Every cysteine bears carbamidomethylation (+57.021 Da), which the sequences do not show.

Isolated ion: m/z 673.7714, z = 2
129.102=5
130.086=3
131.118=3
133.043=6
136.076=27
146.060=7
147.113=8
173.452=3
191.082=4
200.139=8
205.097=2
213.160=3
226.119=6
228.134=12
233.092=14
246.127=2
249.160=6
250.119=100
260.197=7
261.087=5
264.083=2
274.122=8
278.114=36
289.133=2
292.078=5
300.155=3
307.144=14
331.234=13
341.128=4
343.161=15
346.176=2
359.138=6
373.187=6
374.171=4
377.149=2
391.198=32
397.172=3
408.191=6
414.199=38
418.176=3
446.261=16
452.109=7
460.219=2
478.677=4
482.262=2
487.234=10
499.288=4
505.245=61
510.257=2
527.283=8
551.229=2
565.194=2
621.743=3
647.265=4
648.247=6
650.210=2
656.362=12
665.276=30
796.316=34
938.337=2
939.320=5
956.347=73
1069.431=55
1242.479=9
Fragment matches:
147.113  y1
307.144  y2
408.191  y3
505.245  y4
665.276  y5
796.316  y6
956.347  y7
478.677  y7++
1069.431  y8
278.114  b2
391.198  b3
551.229  b4
129.102  y1-H2O
130.086  y1-NH3
289.133  y2-H2O
487.234  y4-H2O
647.265  y5-H2O
648.247  y5-NH3
938.337  y7-H2O
939.320  y7-NH3
261.087  b2-NH3
373.187  b3-H2O
374.171  b3-NH3
250.119  a2
246.127  int(LC-CO)
264.083  int(CM-CO)
274.122  int(LC)
292.078  int(CM)
341.128  int(CPT-H2O)
359.138  int(CPT)
452.109  int(CMC)
565.194  int(LCMC)
133.043  imm. C(cam)
136.076  imm. Y
First choice: NYLCMCPTCK
Estimated probability: 99%
Close rivals: none found
Formula: C54H87N15O17S4
Calculated mass: 1345.5287 Da
Precursor error: -0.4 ppm
Protein's organism: Sulfurospirillum multivorans
Observed mass: 1345.528 Da

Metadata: Species listed for the study: Sulfurospirillum multivorans and Sulfurospirillum cavolei NBRC 109482. Sample conditions: material: cells; extract: crude extract, short SDS gel cleanup. Digestion enzyme: trypsin. MS2 spectra: HCD, acquired on Orbitrap Fusion.